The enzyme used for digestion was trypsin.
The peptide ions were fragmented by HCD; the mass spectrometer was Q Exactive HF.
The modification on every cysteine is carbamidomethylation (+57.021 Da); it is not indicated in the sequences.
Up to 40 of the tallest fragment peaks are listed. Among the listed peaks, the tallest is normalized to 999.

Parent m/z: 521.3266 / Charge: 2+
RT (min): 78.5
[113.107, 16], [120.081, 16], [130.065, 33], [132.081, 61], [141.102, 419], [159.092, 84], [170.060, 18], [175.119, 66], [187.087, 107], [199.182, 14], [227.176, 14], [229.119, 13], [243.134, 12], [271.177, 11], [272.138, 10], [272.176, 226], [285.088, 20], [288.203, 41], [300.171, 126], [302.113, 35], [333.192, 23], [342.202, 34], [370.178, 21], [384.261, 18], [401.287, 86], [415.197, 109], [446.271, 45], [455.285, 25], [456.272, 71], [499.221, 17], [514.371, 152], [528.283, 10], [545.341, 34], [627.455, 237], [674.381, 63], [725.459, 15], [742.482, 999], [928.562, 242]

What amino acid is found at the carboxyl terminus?
Arginine, symbol R.

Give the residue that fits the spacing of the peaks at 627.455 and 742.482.
The gap amounts to 115.027; the matching residue is aspartate (D) at residue mass 115.027.

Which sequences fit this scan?
1) LWDLLLLR	99%

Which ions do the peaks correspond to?
y1 = 175.12; y2 = 288.20; y3 = 401.29; y4 = 514.37; y5 = 627.46; y6 = 742.48; y7 = 928.56; b2 = 300.17; b3 = 415.20; b4 = 528.28; y2-NH3 = 271.18; y3-NH3 = 384.26; y6-NH3 = 725.46; y7-NH3 2+ = 456.27; a2 = 272.18; internal LL-CO = 199.18; internal LL = 227.18; internal DL = 229.12; internal WD = 302.11; internal DLL = 342.20; internal DLLL = 455.29; immonium W = 159.09